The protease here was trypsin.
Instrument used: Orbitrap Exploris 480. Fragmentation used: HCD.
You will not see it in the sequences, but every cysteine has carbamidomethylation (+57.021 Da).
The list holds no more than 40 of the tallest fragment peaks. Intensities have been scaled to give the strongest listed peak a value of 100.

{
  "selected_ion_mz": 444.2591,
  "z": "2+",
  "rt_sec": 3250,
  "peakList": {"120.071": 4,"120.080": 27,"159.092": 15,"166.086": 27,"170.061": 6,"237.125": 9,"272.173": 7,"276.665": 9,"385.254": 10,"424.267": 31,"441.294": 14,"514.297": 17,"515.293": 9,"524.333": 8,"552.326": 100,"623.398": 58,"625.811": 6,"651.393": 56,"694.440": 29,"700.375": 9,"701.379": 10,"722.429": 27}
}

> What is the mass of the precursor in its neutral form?
886.504 Da. Working: subtract the proton mass 1.00728 from the m/z, then multiply by 2.

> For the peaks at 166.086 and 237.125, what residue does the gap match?
The separation is 71.039, consistent with alanine (A) at residue mass 71.037.

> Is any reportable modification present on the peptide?
Modifications to report: none.

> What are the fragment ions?
120.08 Imm-F
166.09 y1
237.13 y2
276.67 b5 2+
424.27 b4
524.33 a5
552.33 b5
623.40 a6
651.39 b6
694.44 a7
722.43 b7

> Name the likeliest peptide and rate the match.
RGPLQVAF (firm, 98%)

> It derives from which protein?
NADPH:adrenodoxin oxidoreductase, mitochondrial (Fdxr, P56522), residues 232 to 239.

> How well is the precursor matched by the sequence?
By calculation the m/z is 444.2585, which means an error of +1.3 ppm.

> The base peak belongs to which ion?
At m/z 552.326: b5, corresponding to the first 5 residues (RGPLQ), charge 1+.